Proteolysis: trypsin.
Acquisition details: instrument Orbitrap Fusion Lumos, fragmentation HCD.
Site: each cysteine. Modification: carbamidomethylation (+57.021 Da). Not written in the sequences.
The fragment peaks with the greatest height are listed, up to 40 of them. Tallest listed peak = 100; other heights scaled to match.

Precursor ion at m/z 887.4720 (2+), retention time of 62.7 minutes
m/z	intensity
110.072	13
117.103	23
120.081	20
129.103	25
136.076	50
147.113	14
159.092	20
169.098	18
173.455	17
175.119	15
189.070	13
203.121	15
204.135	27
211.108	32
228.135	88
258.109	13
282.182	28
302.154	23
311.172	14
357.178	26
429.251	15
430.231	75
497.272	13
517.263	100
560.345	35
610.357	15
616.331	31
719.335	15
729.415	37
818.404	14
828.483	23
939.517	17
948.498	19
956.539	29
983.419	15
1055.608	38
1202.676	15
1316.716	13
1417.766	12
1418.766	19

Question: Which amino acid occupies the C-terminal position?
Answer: Lysine, K.

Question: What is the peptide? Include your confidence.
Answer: VQETNFVQVLVSPEGK [99%]

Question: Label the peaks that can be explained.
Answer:
imm(F) 120.081
y1-H2O 129.103
y1 147.113
y2 204.135
b2-NH3 211.108
b2 228.135
int QE 258.109
b3 357.178
y4 430.231
y5 517.263
y6 616.331
b6 719.335
y7 729.415
b7 818.404
y8 828.483
y9-NH3 939.517
y9 956.539
y10 1055.608
y11 1202.676
y12 1316.716
y13 1417.766
y13 isotope 1418.766

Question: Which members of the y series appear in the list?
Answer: y1, y2, y4, y5, y6, y7, y8, y9, y10, y11, y12 and y13.

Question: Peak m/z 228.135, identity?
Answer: The peak at m/z 228.135 comes from b2, that is, the first 2 residues (VQ), charge 1+.